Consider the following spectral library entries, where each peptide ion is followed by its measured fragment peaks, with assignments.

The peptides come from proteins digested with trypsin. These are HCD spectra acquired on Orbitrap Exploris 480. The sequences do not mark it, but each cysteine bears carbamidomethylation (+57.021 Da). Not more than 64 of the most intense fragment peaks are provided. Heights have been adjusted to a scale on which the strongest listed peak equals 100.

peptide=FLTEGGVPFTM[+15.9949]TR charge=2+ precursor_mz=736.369
110.070[19],
120.080[75] = imm F,
129.101[45],
130.086[12],
136.075[46],
143.117[9],
147.112[23],
159.091[7],
169.096[8],
171.112[10],
175.118[18] = y1,
185.091[7],
186.087[6],
197.127[7] = internal VP,
199.179[6],
200.139[8],
201.122[15],
203.102[12] = internal TE-28,
207.112[8],
213.086[8] = internal TE-18,
214.117[7] = internal GGV,
215.138[11] = internal LT,
226.117[6],
228.133[8],
229.117[10],
231.095[18] = internal TE,
233.163[65] = a2,
244.092[9] = internal EGG,
261.158[39] = b2,
297.155[7],
310.174[6],
344.196[12] = b3-18,
345.138[12] = internal TEGG,
362.207[8] = b3,
384.686[9] = y6(2+),
416.209[8],
417.205[9],
426.196[8],
444.207[7],
515.220[7],
587.277[6] = b6-18,
686.344[8] = b7-18,
687.339[7],
704.368[87] = b7,
719.333[11],
751.336[6] = y6-17,
768.365[100] = y6,
776.345[8],
803.431[6] = y7-64,
833.403[8],
860.459[12] = y8-64,
867.427[7] = y7,
917.477[33] = y9-64,
924.457[9] = y8,
930.541[7],
981.475[34] = y9,
1046.519[23] = y10-64,
1055.494[7],
1110.523[17] = y10,
1147.570[34] = y11-64,
1156.541[8],
1164.471[9],
1211.557[22] = y11,
1213.588[6]
Probability correct: 99%

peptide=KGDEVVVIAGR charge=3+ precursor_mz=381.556
110.071[5],
112.087[3] = imm R-17,
113.070[2],
115.086[3],
116.070[2],
120.080[9],
124.112[3],
129.102[13],
130.086[3],
136.076[8],
143.118[5],
147.112[5],
157.133[3],
158.092[11] = y1-17,
169.096[2] = b2-17,
169.133[87],
171.149[2],
172.114[2],
173.128[2],
175.118[24] = y1,
185.129[2],
185.164[9],
186.123[2] = b2,
187.108[2],
197.127[3],
201.123[5],
204.134[2],
213.159[3],
215.113[3] = y2-17,
215.139[3],
217.136[63],
232.141[5] = y2,
243.133[3],
244.166[3],
245.131[13],
259.139[9],
276.166[40],
286.151[5] = y3-17,
288.203[2],
301.150[2] = b3,
302.097[2] = internal GDE,
303.177[20] = y3,
370.171[2],
387.198[2],
388.184[2],
399.233[2] = y4-17,
401.166[2] = internal GDEV,
405.208[15],
412.181[2] = b4-18,
416.260[25] = y4,
430.194[4] = b4,
484.245[2],
501.265[9] = a5,
511.249[3] = b5-18,
515.329[15] = y5,
518.291[100],
529.261[14] = b5,
537.311[2],
551.291[7],
600.334[4] = a6,
610.316[2] = b6-18,
628.325[12] = b6,
649.331[54],
727.397[3] = b7
Probability correct: 99%

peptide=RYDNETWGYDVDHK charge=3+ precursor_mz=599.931
110.071[34] = imm H,
120.080[15],
129.066[6],
129.102[47] = y1-18,
130.065[25],
130.086[13] = y1-17,
132.081[8],
136.075[61] = imm Y,
143.081[6],
143.118[10],
147.113[23] = y1,
157.133[6],
159.077[9],
159.091[100] = imm W,
173.129[10],
175.119[19],
185.091[6],
185.164[8],
187.068[9],
187.087[6],
193.097[9],
195.075[9],
200.139[6],
201.123[8],
212.102[10],
213.087[6],
244.092[12] = internal NE,
253.093[8] = internal DH,
266.162[11] = y2-18,
284.171[26] = y2,
303.177[34],
351.164[11],
399.195[9] = y3,
418.207[8],
435.197[17] = b3,
498.267[8] = y4,
531.289[13],
543.774[7],
549.237[25] = b4,
550.233[7],
567.339[8],
613.292[15] = y5,
644.371[14],
650.284[10] = a5,
678.282[39] = b5,
687.266[6],
735.303[13],
751.334[13] = a6,
759.399[15],
761.314[19] = b6-18,
776.360[9] = y6,
779.329[35] = b6,
815.346[7],
833.377[36] = y7,
841.416[8],
849.379[6],
860.448[23],
868.459[9],
893.379[6],
971.473[6],
989.491[11],
1019.457[14] = y8,
1022.435[7] = b8,
1097.571[6]
Probability correct: 99%

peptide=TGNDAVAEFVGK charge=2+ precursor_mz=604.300
110.071[13],
120.080[22] = imm F,
127.086[8],
129.102[100] = y1-18,
130.086[11] = y1-17,
131.081[13] = a2,
136.075[28],
143.117[15],
147.112[23] = y1,
155.081[22],
159.076[22] = b2,
166.086[21],
169.096[17],
169.133[9],
171.112[8],
175.119[11],
183.148[7],
185.164[12],
186.123[11] = y2-18,
187.143[71],
197.128[7],
199.180[8],
201.122[16],
204.133[30] = y2,
214.118[9],
215.138[33],
218.149[20],
226.118[14],
228.170[9],
230.078[11],
247.110[7],
268.164[17],
273.118[8] = b3,
286.178[9] = y3-17,
287.097[7] = internal GND,
301.112[7] = internal NDA,
303.202[12] = y3,
348.154[11] = internal AEF,
351.198[7],
388.144[8] = b4,
396.260[18],
414.157[7],
450.268[13] = y4,
485.306[29],
542.327[7],
579.313[7] = y5,
587.291[11],
613.399[11],
650.347[30] = y6,
659.240[21],
660.233[8],
705.396[8],
712.469[12],
749.416[19] = y7,
772.326[12],
820.455[12] = y8,
825.553[9],
851.423[13],
885.409[9],
922.465[9],
960.552[8],
961.549[8],
984.477[7],
993.496[18]
Probability correct: 99%